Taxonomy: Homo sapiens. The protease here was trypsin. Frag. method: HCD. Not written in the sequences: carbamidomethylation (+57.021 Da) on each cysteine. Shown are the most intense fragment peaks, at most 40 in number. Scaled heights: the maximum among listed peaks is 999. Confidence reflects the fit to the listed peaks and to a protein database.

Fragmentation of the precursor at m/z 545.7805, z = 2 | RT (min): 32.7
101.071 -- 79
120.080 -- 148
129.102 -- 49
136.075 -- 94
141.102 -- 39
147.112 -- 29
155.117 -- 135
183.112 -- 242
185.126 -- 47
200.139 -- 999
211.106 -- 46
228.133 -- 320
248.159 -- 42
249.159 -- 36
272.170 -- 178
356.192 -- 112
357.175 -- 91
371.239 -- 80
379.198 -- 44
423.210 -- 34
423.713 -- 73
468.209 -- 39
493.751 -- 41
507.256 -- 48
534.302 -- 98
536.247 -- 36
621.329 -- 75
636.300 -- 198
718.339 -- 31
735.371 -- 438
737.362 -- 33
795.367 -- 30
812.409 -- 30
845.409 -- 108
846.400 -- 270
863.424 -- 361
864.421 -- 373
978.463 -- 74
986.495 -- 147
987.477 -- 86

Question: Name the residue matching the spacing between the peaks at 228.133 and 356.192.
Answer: The two peaks differ by 128.059; this matches glutamine (Q), residue mass 128.059.

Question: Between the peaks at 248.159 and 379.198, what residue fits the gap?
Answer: The peaks are 131.039 apart, matching methionine (M) with residue mass 131.040.

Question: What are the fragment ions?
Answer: {"y1 +K": 147.112, "y2 +T": 248.159, "y3 +M": 379.198, "y4 +Q": 507.256, "y5 +E": 636.300, "y6 +V": 735.371, "y7 +Q": 863.424, "b2 +NI": 228.133, "b3 +Q": 356.192, "y1-H2O": 129.102, "y6-NH3": 718.339, "y7-H2O": 845.409, "y7-NH3": 846.400, "y7-H2O++": 423.210, "b2-NH3": 211.106, "a2": 200.139, "int QVE": 357.175, "imm Q": 101.071, "y7 13C": 864.421}

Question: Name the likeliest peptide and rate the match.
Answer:
- NIQVEQMTK | almost certain

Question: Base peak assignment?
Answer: You are looking at a2 at m/z 200.139, which corresponds to the first 2 residues (NI), charge 1+, minus CO.

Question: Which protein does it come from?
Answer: F-BAR and double SH3 domains protein 2 (FCHSD2, O94868), residues 16 to 24.

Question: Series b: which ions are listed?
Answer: b2 and b3.